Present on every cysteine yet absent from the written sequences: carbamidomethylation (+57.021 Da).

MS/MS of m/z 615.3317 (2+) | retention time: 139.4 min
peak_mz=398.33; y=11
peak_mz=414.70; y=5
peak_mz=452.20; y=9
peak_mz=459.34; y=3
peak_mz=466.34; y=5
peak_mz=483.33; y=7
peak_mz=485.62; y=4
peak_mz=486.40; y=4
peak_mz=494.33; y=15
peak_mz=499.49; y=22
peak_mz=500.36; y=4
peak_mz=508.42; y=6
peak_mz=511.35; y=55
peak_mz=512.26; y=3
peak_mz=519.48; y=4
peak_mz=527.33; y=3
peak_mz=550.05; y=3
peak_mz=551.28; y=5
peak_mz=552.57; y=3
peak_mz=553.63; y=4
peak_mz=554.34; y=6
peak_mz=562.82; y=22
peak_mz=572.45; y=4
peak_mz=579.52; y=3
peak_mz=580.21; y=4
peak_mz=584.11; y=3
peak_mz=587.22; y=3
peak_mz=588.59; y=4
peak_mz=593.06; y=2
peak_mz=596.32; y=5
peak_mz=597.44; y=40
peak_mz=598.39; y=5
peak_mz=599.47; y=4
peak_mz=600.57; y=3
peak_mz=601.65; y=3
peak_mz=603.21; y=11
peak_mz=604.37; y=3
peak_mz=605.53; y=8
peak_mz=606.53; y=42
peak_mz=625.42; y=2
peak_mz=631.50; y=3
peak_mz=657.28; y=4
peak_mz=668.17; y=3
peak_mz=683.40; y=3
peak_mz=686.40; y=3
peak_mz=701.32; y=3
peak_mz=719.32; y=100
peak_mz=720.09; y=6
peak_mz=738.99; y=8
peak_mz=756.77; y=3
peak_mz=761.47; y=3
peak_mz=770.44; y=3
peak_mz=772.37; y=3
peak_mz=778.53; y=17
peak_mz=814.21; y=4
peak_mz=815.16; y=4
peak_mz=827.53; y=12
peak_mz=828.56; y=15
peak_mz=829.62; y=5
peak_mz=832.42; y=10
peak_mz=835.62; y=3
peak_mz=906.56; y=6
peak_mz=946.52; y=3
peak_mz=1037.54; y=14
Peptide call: LGINLPGLGAMSS (confidence 0.99)
Formula: C53H92N14O17S
Calculated mass: 1228.6486 Da
Neutral mass: 1228.649 Da
Peak labels:
b4: 398.33
y5: 452.20
a5: 483.33
b5-NH3: 494.33
b5: 511.35
b5 iso1: 512.26
precursor-H2O^2: 606.53
y8-H2O: 701.32
y8: 719.32
b8-NH3: 761.47
b8: 778.53
y9: 832.42
b9: 835.62
b10: 906.56
y10: 946.52
b11: 1037.54

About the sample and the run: The sample is from Magallana gigas. Experimental condition: material: gill mitochondria; extract: phosphoprotein-enriched mitochondrial proteins. For digestion, trypsin was used. Fragmentation by CID. Expect fragment mass errors of up to 0.5 m/z.